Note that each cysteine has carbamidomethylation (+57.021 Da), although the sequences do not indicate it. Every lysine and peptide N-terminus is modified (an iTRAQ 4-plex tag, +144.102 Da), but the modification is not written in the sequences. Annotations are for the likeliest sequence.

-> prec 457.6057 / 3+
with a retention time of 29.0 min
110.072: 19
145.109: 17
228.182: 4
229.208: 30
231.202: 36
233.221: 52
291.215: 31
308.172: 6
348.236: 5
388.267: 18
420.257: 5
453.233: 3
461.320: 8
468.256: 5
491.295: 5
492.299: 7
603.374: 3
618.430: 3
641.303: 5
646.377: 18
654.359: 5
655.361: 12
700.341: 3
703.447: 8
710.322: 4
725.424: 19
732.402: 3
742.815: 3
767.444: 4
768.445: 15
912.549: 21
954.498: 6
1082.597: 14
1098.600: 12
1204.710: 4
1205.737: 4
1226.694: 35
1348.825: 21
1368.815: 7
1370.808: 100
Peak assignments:
291.22  y1
725.42  y5
646.38  b3
145.11  intact tag
461.32  y3
954.50  y7
348.24  y2
Top candidate: KNDLELGK + a sodium ion in place of a proton (+21.982 Da) (site open)
Probability: 40%

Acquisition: Origin (species): Neisseria gonorrhoeae. Experimental condition: material: cells; medium: GC agar; time: 20 h growth; extract: whole-cell lysate, tryptic peptides; itraq channels: reference strain ATCC 49226 (114) and three cephalosporin-resistant clinical isolates (115, 116, 117). Protease for the digest: trypsin. The experiment used Q Exactive as its mass spectrometer.